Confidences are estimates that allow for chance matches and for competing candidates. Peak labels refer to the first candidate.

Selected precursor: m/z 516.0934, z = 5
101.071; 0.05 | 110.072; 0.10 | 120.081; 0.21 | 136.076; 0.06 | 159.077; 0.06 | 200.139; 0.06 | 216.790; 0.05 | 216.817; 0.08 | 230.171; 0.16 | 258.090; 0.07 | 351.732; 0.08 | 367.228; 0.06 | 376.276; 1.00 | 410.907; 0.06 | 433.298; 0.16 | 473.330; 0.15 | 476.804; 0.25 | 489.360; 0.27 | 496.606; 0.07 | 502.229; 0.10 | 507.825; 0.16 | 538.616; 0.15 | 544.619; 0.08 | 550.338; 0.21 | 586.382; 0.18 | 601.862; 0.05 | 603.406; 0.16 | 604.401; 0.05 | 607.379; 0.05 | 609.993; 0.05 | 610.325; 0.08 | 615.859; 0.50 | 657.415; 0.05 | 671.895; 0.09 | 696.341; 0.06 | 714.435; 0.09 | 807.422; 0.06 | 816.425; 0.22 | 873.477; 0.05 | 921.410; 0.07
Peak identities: 110.072 -> H immonium; 120.081 -> F immonium; 159.077 -> TG internal; 230.171 -> cleaved tag; 258.090 -> PC[Carbamidomethyl] internal; 351.732 -> b2++; 367.228 -> b5+++; 376.276 -> y1; 410.907 -> b6+++; 476.804 -> b4++; 489.360 -> y2; 496.606 -> b8+++; 544.619 -> b10+++; 550.338 -> b5++; 586.382 -> y3-NH3; 603.406 -> y3; 615.859 -> b6++; 657.415 -> y4-NH3; 714.435 -> y5-NH3; 807.422 -> b10-H2O++; 816.425 -> b10++
Interpretation: [TMT6plex]-K[TMT6plex]DIHFMPC[Carbamidomethyl]SGLTGANLK[TMT6plex] (0.50); [TMT6plex]-K[TMT6plex]DIHFMPC[Carbamidomethyl]SGLTGANIK[TMT6plex] (0.50)

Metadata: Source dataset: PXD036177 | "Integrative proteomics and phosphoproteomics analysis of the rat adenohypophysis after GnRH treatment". The sample material stems from Rattus norvegicus. Protein digestion was performed with trypsin. Mass spectrometer Q Exactive HF, fragmentation HCD.